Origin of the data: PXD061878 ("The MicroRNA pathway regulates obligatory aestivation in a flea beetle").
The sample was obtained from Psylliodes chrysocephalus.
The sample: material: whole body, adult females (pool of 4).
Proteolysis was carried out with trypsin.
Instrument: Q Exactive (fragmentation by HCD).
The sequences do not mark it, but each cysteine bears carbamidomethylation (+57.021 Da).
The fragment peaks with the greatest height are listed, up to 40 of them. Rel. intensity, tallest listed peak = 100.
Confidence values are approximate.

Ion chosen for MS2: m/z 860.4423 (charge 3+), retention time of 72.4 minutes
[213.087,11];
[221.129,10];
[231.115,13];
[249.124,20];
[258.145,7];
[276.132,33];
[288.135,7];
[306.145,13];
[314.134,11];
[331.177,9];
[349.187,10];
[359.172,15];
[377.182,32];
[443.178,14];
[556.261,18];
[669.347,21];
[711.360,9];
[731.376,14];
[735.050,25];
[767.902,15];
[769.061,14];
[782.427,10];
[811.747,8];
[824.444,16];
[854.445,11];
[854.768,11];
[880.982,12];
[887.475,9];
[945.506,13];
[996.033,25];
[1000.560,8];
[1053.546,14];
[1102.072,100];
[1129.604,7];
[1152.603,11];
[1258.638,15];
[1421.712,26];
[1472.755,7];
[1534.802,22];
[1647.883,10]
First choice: AGFTPDTELLLYEEIRPNMIEK (secure)
PTMs: none
Calculated monoisotopic mass: 2578.2989 Da
Bonds covered: 14 of 21
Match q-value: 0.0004
Species: Psylliodes chrysocephalus
Order not shown by the fragments: A1-F3, P17-K22
Interpreted peaks: 213.09 internal PD, 221.13 internal FT-CO, 231.12 internal FT-H2O, 249.12 internal FT, 258.15 y2-H2O, 276.13 b3, 288.14 internal GFT-H2O, 306.15 internal GFT, 314.13 internal TPD, 349.19 a4, 359.17 b4-H2O, 377.18 b4, 443.18 internal PDTE, 556.26 internal PDTEL, 669.35 internal PDTELL, 711.36 y11 2+, 731.38 y6, 767.90 y12 2+, 824.44 y13 2+, 854.45 p-H2O 3+, 854.77 p-NH3 3+, 880.98 y14 2+, 887.48 y7, 945.51 y15 2+, 996.03 y16 2+, 1000.56 y8, 1053.55 y17 2+, 1102.07 y18 2+, 1129.60 y9, 1258.64 y10, 1421.71 y11, 1534.80 y12, 1647.88 y13